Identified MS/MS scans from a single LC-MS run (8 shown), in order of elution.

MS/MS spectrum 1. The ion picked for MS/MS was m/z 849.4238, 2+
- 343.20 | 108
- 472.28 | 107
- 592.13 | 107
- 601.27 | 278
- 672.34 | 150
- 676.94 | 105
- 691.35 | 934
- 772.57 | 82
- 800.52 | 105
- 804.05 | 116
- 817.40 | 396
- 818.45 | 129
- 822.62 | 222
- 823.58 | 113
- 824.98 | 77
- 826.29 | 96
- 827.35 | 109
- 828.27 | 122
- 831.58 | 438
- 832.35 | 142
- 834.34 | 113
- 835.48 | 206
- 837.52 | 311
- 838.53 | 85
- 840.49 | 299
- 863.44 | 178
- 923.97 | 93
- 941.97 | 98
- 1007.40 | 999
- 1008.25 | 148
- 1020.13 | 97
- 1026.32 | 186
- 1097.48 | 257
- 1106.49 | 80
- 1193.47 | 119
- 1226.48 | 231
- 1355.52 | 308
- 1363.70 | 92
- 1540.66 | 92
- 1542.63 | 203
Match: [+229.1629]-IEEAYGDVSGLC[+57.0215]R
Conf.: 0.99
Intensity explained: 65%; Protein: Plasma membrane calcium-transporting ATPase 3 (ATP2B3, Q16720); Protein positions: 49-61
Labelled peaks:
- 343.20 | 108 <b1>
- 472.28 | 107 <b2>
- 592.13 | 107 <y5>
- 601.27 | 278 <b3>
- 672.34 | 150 <b4>
- 676.94 | 105 <?>
- 691.35 | 934 <y6>
- 772.57 | 82 <?>
- 800.52 | 105 <?>
- 804.05 | 116 <?>
- 817.40 | 396 <b5-H2O>
- 818.45 | 129 <b5-H2O isotope>
- 822.62 | 222 <?>
- 823.58 | 113 <?>
- 824.98 | 77 <?>
- 826.29 | 96 <?>
- 827.35 | 109 <?>
- 828.27 | 122 <?>
- 831.58 | 438 <?>
- 832.35 | 142 <?>
- 834.34 | 113 <?>
- 835.48 | 206 <b5>
- 837.52 | 311 <?>
- 838.53 | 85 <?>
- 840.49 | 299 <parent-H2O++>
- 863.44 | 178 <y8>
- 923.97 | 93 <?>
- 941.97 | 98 <?>
- 1007.40 | 999 <b7>
- 1008.25 | 148 <b7 isotope>
- 1020.13 | 97 <?>
- 1026.32 | 186 <y9>
- 1097.48 | 257 <y10>
- 1106.49 | 80 <b8>
- 1193.47 | 119 <b9>
- 1226.48 | 231 <y11>
- 1355.52 | 308 <y12>
- 1363.70 | 92 <b11>
- 1540.66 | 92 <?>
- 1542.63 | 203 <?>

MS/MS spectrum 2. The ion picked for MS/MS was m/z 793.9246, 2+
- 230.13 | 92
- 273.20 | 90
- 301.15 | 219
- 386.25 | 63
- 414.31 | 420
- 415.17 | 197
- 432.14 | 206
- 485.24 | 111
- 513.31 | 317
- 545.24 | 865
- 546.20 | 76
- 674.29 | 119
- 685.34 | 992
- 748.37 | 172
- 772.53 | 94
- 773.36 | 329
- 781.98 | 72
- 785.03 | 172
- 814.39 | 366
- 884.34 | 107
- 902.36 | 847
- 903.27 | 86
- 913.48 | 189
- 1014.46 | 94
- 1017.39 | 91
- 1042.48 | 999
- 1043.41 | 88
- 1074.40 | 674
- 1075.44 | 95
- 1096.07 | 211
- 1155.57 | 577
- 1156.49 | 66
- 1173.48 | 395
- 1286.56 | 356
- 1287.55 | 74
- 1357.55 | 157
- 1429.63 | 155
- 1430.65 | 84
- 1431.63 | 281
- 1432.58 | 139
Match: [+229.1629]-ALVGDEVELPC[+57.0215]R
Conf.: 0.99
Intensity explained: 83%; Protein: Myelin-oligodendrocyte glycoprotein (MOG, Q16653); Protein positions: 43-54
Labelled peaks:
- 230.13 | 92 <?>
- 273.20 | 90 <a1>
- 301.15 | 219 <b1>
- 386.25 | 63 <a2>
- 414.31 | 420 <b2>
- 415.17 | 197 <?>
- 432.14 | 206 <y3>
- 485.24 | 111 <a3>
- 513.31 | 317 <b3>
- 545.24 | 865 <y4>
- 546.20 | 76 <y4 isotope>
- 674.29 | 119 <y5>
- 685.34 | 992 <b5>
- 748.37 | 172 <?>
- 772.53 | 94 <?>
- 773.36 | 329 <y6>
- 781.98 | 72 <?>
- 785.03 | 172 <parent-H2O++>
- 814.39 | 366 <b6>
- 884.34 | 107 <y7-H2O>
- 902.36 | 847 <y7>
- 903.27 | 86 <y7 isotope>
- 913.48 | 189 <b7>
- 1014.46 | 94 <?>
- 1017.39 | 91 <y8>
- 1042.48 | 999 <b8>
- 1043.41 | 88 <b8 isotope>
- 1074.40 | 674 <y9>
- 1075.44 | 95 <y9 isotope>
- 1096.07 | 211 <?>
- 1155.57 | 577 <b9>
- 1156.49 | 66 <?>
- 1173.48 | 395 <y10>
- 1286.56 | 356 <y11>
- 1287.55 | 74 <y11 isotope>
- 1357.55 | 157 <?>
- 1429.63 | 155 <?>
- 1430.65 | 84 <?>
- 1431.63 | 281 <?>
- 1432.58 | 139 <?>

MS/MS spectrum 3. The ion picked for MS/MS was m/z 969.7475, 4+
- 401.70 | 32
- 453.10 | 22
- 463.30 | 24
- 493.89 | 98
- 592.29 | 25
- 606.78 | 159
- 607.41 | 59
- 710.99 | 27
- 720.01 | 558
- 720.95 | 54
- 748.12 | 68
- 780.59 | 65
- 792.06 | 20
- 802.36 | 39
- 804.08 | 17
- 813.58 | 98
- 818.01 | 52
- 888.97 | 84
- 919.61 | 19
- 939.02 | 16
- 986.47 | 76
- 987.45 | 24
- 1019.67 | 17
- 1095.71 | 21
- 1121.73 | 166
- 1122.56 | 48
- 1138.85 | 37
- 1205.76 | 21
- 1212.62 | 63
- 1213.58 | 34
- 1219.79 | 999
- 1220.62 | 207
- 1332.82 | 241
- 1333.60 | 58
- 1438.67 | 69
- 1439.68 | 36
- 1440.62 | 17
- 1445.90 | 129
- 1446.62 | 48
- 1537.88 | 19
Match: [+229.1629]-RAPQAFEHSDVDGVVTSTDPVPEPEPSPLESK[+229.1629]
Conf.: 0.90
Intensity explained: 81%; Protein: Junctional cadherin 5-associated protein (JCAD, Q9P266); Protein positions: 1168-1199
Labelled peaks:
- 401.70 | 32 <y5++>
- 453.10 | 22 <?>
- 463.30 | 24 <y2>
- 493.89 | 98 <y7++>
- 592.29 | 25 <y3>
- 606.78 | 159 <y9++>
- 607.41 | 59 <?>
- 710.99 | 27 <?>
- 720.01 | 558 <y11++>
- 720.95 | 54 <?>
- 748.12 | 68 <b19+++>
- 780.59 | 65 <?>
- 792.06 | 20 <b12++>
- 802.36 | 39 <y5>
- 804.08 | 17 <?>
- 813.58 | 98 <b21+++>
- 818.01 | 52 <y13++>
- 888.97 | 84 <b23+++>
- 919.61 | 19 <?>
- 939.02 | 16 <?>
- 986.47 | 76 <y7>
- 987.45 | 24 <y7 isotope>
- 1019.67 | 17 <?>
- 1095.71 | 21 <b29+++>
- 1121.73 | 166 <b19++>
- 1122.56 | 48 <?>
- 1138.85 | 37 <?>
- 1205.76 | 21 <?>
- 1212.62 | 63 <y9>
- 1213.58 | 34 <y9 isotope>
- 1219.79 | 999 <b21++>
- 1220.62 | 207 <?>
- 1332.82 | 241 <b23++>
- 1333.60 | 58 <?>
- 1438.67 | 69 <y11>
- 1439.68 | 36 <y11 isotope>
- 1440.62 | 17 <?>
- 1445.90 | 129 <b25++>
- 1446.62 | 48 <?>
- 1537.88 | 19 <?>

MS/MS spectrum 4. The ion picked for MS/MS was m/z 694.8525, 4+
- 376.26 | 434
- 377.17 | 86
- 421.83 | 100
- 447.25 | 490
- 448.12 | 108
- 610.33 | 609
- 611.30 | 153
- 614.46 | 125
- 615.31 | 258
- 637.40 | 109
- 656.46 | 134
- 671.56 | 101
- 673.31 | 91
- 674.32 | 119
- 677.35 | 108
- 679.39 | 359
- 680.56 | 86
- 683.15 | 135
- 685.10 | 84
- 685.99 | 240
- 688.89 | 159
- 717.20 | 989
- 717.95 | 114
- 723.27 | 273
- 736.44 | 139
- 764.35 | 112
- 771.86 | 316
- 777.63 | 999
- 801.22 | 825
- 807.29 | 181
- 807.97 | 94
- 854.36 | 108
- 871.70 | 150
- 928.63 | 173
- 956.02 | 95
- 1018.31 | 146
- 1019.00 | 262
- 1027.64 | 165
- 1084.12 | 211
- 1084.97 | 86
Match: [+229.1629]-DDGMEEVVGHTQGPLDGSLYAK[+229.1629]
Conf.: 0.90
Intensity explained: 25%; Protein: Tensin-1 (TNS1, Q9HBL0); Protein positions: 472-493
Labelled peaks:
- 376.26 | 434 <y1>
- 377.17 | 86 <y1 isotope>
- 421.83 | 100 <?>
- 447.25 | 490 <y2>
- 448.12 | 108 <y2 isotope>
- 610.33 | 609 <y3>
- 611.30 | 153 <y3 isotope>
- 614.46 | 125 <?>
- 615.31 | 258 <?>
- 637.40 | 109 <?>
- 656.46 | 134 <?>
- 671.56 | 101 <?>
- 673.31 | 91 <?>
- 674.32 | 119 <?>
- 677.35 | 108 <?>
- 679.39 | 359 <?>
- 680.56 | 86 <?>
- 683.15 | 135 <?>
- 685.10 | 84 <?>
- 685.99 | 240 <?>
- 688.89 | 159 <?>
- 717.20 | 989 <?>
- 717.95 | 114 <?>
- 723.27 | 273 <?>
- 736.44 | 139 <?>
- 764.35 | 112 <b12++>
- 771.86 | 316 <?>
- 777.63 | 999 <?>
- 801.22 | 825 <?>
- 807.29 | 181 <?>
- 807.97 | 94 <?>
- 854.36 | 108 <?>
- 871.70 | 150 <?>
- 928.63 | 173 <?>
- 956.02 | 95 <?>
- 1018.31 | 146 <?>
- 1019.00 | 262 <?>
- 1027.64 | 165 <b18++>
- 1084.12 | 211 <b19++>
- 1084.97 | 86 <?>

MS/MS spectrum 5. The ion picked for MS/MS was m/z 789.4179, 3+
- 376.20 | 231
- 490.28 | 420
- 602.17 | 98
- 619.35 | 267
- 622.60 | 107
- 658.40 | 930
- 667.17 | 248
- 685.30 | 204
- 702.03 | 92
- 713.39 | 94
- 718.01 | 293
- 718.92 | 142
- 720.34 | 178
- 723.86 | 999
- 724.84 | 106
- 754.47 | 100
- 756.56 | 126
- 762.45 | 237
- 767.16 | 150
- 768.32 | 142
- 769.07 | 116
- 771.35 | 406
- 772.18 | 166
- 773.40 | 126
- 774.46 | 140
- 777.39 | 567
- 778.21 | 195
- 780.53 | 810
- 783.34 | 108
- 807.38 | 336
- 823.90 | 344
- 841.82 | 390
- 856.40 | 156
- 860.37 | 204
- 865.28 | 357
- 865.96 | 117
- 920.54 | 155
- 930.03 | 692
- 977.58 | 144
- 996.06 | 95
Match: [+229.1629]-DIQAVM[+15.9949]EETAILSTENK[+229.1629]
Conf.: 0.90
Intensity explained: 55%; Protein: Nostrin (NOSTRIN, Q8IVI9); Protein positions: 260-276
Labelled peaks:
- 376.20 | 231 <y1>
- 490.28 | 420 <y2>
- 602.17 | 98 <?>
- 619.35 | 267 <y3>
- 622.60 | 107 <?>
- 658.40 | 930 <b10-H2O++>
- 667.17 | 248 <?>
- 685.30 | 204 <?>
- 702.03 | 92 <?>
- 713.39 | 94 <?>
- 718.01 | 293 <?>
- 718.92 | 142 <?>
- 720.34 | 178 <y4>
- 723.86 | 999 <b11++>
- 724.84 | 106 <?>
- 754.47 | 100 <?>
- 756.56 | 126 <?>
- 762.45 | 237 <?>
- 767.16 | 150 <?>
- 768.32 | 142 <?>
- 769.07 | 116 <?>
- 771.35 | 406 <b12-H2O++>
- 772.18 | 166 <?>
- 773.40 | 126 <?>
- 774.46 | 140 <?>
- 777.39 | 567 <?>
- 778.21 | 195 <?>
- 780.53 | 810 <b12++>
- 783.34 | 108 <parent-H2O+++>
- 807.38 | 336 <y5>
- 823.90 | 344 <b13++>
- 841.82 | 390 <?>
- 856.40 | 156 <?>
- 860.37 | 204 <?>
- 865.28 | 357 <?>
- 865.96 | 117 <?>
- 920.54 | 155 <y6>
- 930.03 | 692 <b15-H2O++>
- 977.58 | 144 <?>
- 996.06 | 95 <b16++>

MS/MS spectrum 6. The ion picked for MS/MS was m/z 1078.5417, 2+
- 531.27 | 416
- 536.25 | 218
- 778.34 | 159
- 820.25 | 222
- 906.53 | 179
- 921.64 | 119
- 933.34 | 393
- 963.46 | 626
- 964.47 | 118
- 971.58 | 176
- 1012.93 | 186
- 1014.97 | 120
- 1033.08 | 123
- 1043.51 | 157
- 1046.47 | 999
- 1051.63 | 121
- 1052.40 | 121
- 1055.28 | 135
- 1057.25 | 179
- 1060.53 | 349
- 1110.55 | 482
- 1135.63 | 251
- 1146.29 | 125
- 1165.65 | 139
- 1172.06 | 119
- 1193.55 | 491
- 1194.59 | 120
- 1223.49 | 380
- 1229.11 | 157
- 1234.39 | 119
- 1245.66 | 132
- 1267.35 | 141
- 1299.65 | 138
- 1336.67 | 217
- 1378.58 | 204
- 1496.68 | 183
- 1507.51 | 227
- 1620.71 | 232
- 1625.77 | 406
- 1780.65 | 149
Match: [+229.1629]-DADEC[+57.0215]LLFGQEIC[+57.0215]K[+229.1629]
Conf.: 0.99
Intensity explained: 67%; Protein: Latent-transforming growth factor beta-binding protein 1 (LTBP1, Q14766); Protein positions: 1424-1437
Labelled peaks:
- 531.27 | 416 <b3>
- 536.25 | 218 <y2>
- 778.34 | 159 <y4>
- 820.25 | 222 <b5>
- 906.53 | 179 <y5 or y13++>
- 921.64 | 119 <?>
- 933.34 | 393 <b6>
- 963.46 | 626 <y6>
- 964.47 | 118 <y6 isotope>
- 971.58 | 176 <?>
- 1012.93 | 186 <?>
- 1014.97 | 120 <?>
- 1033.08 | 123 <?>
- 1043.51 | 157 <?>
- 1046.47 | 999 <b7>
- 1051.63 | 121 <?>
- 1052.40 | 121 <?>
- 1055.28 | 135 <?>
- 1057.25 | 179 <?>
- 1060.53 | 349 <?>
- 1110.55 | 482 <y7>
- 1135.63 | 251 <?>
- 1146.29 | 125 <?>
- 1165.65 | 139 <?>
- 1172.06 | 119 <?>
- 1193.55 | 491 <b8>
- 1194.59 | 120 <b8 isotope>
- 1223.49 | 380 <y8>
- 1229.11 | 157 <?>
- 1234.39 | 119 <?>
- 1245.66 | 132 <?>
- 1267.35 | 141 <?>
- 1299.65 | 138 <?>
- 1336.67 | 217 <y9>
- 1378.58 | 204 <b10>
- 1496.68 | 183 <y10>
- 1507.51 | 227 <b11>
- 1620.71 | 232 <b12>
- 1625.77 | 406 <y11>
- 1780.65 | 149 <b13>

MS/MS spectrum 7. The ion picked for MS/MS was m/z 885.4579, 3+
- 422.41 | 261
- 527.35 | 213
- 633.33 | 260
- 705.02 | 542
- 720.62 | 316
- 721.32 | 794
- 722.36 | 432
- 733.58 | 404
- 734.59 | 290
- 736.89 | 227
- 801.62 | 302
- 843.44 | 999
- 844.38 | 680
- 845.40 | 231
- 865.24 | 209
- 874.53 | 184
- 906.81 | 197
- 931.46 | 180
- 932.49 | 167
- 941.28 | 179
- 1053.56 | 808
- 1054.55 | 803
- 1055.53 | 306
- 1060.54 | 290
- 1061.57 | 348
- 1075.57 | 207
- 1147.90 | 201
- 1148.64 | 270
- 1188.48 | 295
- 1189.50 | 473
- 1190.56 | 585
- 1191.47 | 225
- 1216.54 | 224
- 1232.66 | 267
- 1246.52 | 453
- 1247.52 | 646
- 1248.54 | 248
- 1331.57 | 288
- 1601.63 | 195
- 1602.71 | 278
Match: [+229.1629]-GAEYAPLEEGPEEPLPLGNTSVR
Conf.: 0.90
Intensity explained: 56%; Protein: Probable proton-coupled zinc antiporter SLC30A3 (SLC30A3, Q99726); Protein positions: 211-233
Labelled peaks:
- 422.41 | 261 <y8++>
- 527.35 | 213 <y10++>
- 633.33 | 260 <y6>
- 705.02 | 542 <y13++>
- 720.62 | 316 <?>
- 721.32 | 794 <b5>
- 722.36 | 432 <b5 isotope>
- 733.58 | 404 <y14++>
- 734.59 | 290 <?>
- 736.89 | 227 <b12++>
- 801.62 | 302 <b13++>
- 843.44 | 999 <y8>
- 844.38 | 680 <y8 isotope>
- 845.40 | 231 <?>
- 865.24 | 209 <?>
- 874.53 | 184 <?>
- 906.81 | 197 <b15++>
- 931.46 | 180 <b7>
- 932.49 | 167 <?>
- 941.28 | 179 <?>
- 1053.56 | 808 <y10>
- 1054.55 | 803 <?>
- 1055.53 | 306 <?>
- 1060.54 | 290 <b8>
- 1061.57 | 348 <?>
- 1075.57 | 207 <y20-H2O++>
- 1147.90 | 201 <b20++>
- 1148.64 | 270 <?>
- 1188.48 | 295 <?>
- 1189.50 | 473 <b9>
- 1190.56 | 585 <?>
- 1191.47 | 225 <?>
- 1216.54 | 224 <?>
- 1232.66 | 267 <?>
- 1246.52 | 453 <b10>
- 1247.52 | 646 <?>
- 1248.54 | 248 <?>
- 1331.57 | 288 <?>
- 1601.63 | 195 <b13>
- 1602.71 | 278 <?>

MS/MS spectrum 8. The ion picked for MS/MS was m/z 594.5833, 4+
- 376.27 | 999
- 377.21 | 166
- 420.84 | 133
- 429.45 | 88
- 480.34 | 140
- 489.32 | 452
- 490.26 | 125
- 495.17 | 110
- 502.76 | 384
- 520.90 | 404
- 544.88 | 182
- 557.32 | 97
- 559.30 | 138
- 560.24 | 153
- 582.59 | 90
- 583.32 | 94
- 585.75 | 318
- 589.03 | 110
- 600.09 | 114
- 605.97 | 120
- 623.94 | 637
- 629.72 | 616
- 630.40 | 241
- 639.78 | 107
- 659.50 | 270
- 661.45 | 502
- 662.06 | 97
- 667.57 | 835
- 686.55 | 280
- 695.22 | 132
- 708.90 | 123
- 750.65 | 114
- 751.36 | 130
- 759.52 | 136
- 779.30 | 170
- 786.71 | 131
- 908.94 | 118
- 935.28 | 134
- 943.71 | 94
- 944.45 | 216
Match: [+229.1629]-QTLQSATVEAIEADEAIK[+229.1629]
Conf.: 0.90
Intensity explained: 40%; Protein: Protein phosphatase 3 catalytic subunit alpha (PPP3CA, Q08209); Protein positions: 442-459
Labelled peaks:
- 376.27 | 999 <y1>
- 377.21 | 166 <y1 isotope>
- 420.84 | 133 <?>
- 429.45 | 88 <?>
- 480.34 | 140 <?>
- 489.32 | 452 <y2>
- 490.26 | 125 <y2 isotope>
- 495.17 | 110 <?>
- 502.76 | 384 <y7++>
- 520.90 | 404 <?>
- 544.88 | 182 <?>
- 557.32 | 97 <?>
- 559.30 | 138 <y8++>
- 560.24 | 153 <y3>
- 582.59 | 90 <?>
- 583.32 | 94 <?>
- 585.75 | 318 <?>
- 589.03 | 110 <?>
- 600.09 | 114 <?>
- 605.97 | 120 <?>
- 623.94 | 637 <?>
- 629.72 | 616 <b10++>
- 630.40 | 241 <?>
- 639.78 | 107 <?>
- 659.50 | 270 <y10++>
- 661.45 | 502 <?>
- 662.06 | 97 <?>
- 667.57 | 835 <?>
- 686.55 | 280 <b11++>
- 695.22 | 132 <?>
- 708.90 | 123 <y11++>
- 750.65 | 114 <?>
- 751.36 | 130 <?>
- 759.52 | 136 <y12++ or a5>
- 779.30 | 170 <?>
- 786.71 | 131 <?>
- 908.94 | 118 <?>
- 935.28 | 134 <?>
- 943.71 | 94 <?>
- 944.45 | 216 <?>

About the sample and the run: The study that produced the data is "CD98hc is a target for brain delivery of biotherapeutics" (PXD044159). Organism: Homo sapiens. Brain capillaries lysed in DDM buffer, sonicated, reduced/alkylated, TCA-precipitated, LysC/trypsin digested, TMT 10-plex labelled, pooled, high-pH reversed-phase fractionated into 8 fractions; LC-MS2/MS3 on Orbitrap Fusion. The proteins had been digested by trypsin. Setup: Orbitrap Fusion, CID. Low-resolution MS/MS; allow 0.5 m/z on fragment masses.